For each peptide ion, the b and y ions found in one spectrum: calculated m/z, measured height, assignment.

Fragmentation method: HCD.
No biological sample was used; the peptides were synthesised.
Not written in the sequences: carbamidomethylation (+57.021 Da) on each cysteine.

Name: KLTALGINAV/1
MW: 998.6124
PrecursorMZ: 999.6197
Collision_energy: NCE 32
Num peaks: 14
242.186 160 b2
303.166 80 y3
343.234 110 b3
414.271 280 b4
416.250 30 y4
473.272 20 y5
527.355 699 b5
584.377 579 b6
586.356 130 y6
657.393 50 y7
697.461 999 b7
758.441 50 y8
811.504 410 b8
882.541 420 b9

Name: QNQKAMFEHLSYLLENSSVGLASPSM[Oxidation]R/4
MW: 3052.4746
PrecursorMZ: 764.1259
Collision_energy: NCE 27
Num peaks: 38
175.119 180 y1
243.109 40 b2
253.623 60 y4++
297.139 30 y5++
322.154 30 y2
332.658 20 y6++
371.167 30 b3
409.186 30 y3
417.711 20 y8++
467.245 30 y9++
506.239 470 y4
557.759 40 b9++
568.624 40 b14+++
593.271 929 y5
611.638 60 b15+++
614.301 40 b10++
649.652 60 b16+++
657.817 70 b11++
664.308 879 y6
678.663 100 b17+++
701.340 20 b6
736.032 50 y20+++
739.348 110 b12++
777.392 220 y7
795.890 330 b13++
797.398 70 b21+++
834.414 999 y8
852.432 450 b14++
916.954 460 b15++
933.482 140 y9
973.975 140 b16++
1017.491 70 b17++
1020.514 60 y10
1039.023 30 y19++
1061.007 100 b18++
1103.544 20 y20++
1114.510 20 b9
1139.052 230 b20++

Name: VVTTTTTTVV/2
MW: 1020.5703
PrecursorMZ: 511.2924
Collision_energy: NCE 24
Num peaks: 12
118.086 999 y1
199.144 721 b2
217.155 611 y2
300.192 83 b3
318.202 42 y3
419.250 42 y4
502.287 166 b5
520.298 42 y5
603.335 111 b6
704.383 69 b7
805.430 305 b8
904.499 83 b9